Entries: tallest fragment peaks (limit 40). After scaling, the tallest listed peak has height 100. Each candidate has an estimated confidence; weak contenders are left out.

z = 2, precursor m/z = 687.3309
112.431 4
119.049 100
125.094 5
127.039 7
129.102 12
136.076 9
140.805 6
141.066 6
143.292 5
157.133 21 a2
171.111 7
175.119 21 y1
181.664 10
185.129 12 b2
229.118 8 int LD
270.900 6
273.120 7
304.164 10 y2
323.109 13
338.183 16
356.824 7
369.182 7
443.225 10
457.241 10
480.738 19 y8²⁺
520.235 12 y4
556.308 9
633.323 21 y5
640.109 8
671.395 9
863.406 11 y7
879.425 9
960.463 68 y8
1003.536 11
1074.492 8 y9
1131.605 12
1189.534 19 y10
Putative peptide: ALDNPTELSEER
Chance of being right: 0.99
Competing matches: none
Chemical formula: C56H92N16O24 | Matched intensity: 43% | Cleavages seen: 8 of 11 | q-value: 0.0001 | Observed mass: 1372.647 Da

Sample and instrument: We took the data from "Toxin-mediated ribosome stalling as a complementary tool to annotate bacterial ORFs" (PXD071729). The sample was obtained from Mycobacterium tuberculosis H37Rv. Digestion protease: trypsin. The experiment used Orbitrap Eclipse as its mass spectrometer.